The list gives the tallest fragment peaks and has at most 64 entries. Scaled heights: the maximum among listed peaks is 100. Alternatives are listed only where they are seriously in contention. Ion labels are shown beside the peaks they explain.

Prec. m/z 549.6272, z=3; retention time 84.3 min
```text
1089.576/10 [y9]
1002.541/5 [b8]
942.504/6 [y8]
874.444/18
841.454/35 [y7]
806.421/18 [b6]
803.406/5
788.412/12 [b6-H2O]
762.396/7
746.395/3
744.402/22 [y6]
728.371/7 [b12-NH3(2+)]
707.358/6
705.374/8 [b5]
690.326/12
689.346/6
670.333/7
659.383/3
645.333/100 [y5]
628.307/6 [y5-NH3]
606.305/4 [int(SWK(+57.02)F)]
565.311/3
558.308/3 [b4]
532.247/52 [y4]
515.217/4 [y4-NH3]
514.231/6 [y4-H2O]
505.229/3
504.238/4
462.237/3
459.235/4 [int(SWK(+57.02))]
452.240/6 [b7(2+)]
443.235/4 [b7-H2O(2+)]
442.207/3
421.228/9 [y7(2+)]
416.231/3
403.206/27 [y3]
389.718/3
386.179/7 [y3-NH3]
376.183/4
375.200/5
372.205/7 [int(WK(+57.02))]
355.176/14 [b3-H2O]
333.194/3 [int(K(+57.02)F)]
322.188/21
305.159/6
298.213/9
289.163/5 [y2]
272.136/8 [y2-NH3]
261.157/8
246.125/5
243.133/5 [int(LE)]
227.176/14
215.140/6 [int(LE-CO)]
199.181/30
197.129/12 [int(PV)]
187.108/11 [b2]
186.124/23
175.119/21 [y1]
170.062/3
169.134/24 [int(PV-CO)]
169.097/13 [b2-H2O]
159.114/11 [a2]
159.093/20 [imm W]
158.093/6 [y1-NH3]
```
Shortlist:
#1 VSWK(+57.02)FTPVLENNR: 0.70
Measured neutral mass: 1645.860 Da

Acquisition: Sample origin: Bombyx mori. Digestion protease: trypsin. The fragmentation method was HCD, and the measurements were made on Orbitrap Exploris 480.